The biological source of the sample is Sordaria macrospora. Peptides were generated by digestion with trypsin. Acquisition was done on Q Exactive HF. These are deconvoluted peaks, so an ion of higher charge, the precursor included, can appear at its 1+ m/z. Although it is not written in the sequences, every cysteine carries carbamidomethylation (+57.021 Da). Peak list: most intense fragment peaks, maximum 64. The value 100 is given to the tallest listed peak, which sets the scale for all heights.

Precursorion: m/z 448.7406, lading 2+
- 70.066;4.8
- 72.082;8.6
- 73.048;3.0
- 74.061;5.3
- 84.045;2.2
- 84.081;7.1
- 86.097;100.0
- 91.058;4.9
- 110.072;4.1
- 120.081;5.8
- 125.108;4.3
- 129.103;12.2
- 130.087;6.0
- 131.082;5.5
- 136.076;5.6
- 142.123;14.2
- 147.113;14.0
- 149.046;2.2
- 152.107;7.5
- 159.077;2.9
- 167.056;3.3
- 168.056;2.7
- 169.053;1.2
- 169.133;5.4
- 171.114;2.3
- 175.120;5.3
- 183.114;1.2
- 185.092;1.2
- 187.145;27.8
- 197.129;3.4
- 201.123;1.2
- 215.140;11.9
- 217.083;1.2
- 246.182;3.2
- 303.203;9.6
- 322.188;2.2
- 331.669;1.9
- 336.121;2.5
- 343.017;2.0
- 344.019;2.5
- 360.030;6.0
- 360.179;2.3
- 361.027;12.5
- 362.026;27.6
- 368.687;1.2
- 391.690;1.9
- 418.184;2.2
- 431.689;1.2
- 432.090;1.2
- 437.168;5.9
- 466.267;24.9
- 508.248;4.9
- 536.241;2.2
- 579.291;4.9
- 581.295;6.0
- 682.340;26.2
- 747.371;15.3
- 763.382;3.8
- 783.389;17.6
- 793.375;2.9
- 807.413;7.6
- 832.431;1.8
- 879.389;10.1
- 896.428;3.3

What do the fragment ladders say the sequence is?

Precursor record: m/z 448.7406 | charge 2+ | neutral mass 895.467 Da.

y series, reading in from the C-terminus, initial value water plus a proton (19.018):
y1 147.113: +128.095 = K
y2 246.182: +99.069 = V
y3 303.203: +57.021 = G
y4 466.267: +163.064 = Y
y5 581.295: +115.028 = D
y6 682.340: +101.045 = T
y7 783.389: +101.049 = T
Taking the last y ion from MH+ leaves 113.08 = L/I

For the matched peptide, LTTDYGVK, the calculated mass is 895.465 Da. Caveat: nothing in these steps tells L from I.

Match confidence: near certain, 99%
Peak identities:
imm L/I: 86.097
a2: 187.145
y6: 682.340
y4: 466.267
y7: 783.389
y1: 147.113
y1-H2O: 129.103
b2: 215.140
y3: 303.203
imm V: 72.082
imm K-NH3: 84.081
y1-NH3: 130.087
y5: 581.295
internal TDYG: 437.168
imm Y: 136.076
imm T: 74.061
b2-H2O: 197.129
y2: 246.182
internal DYG: 336.121
internal TD: 217.083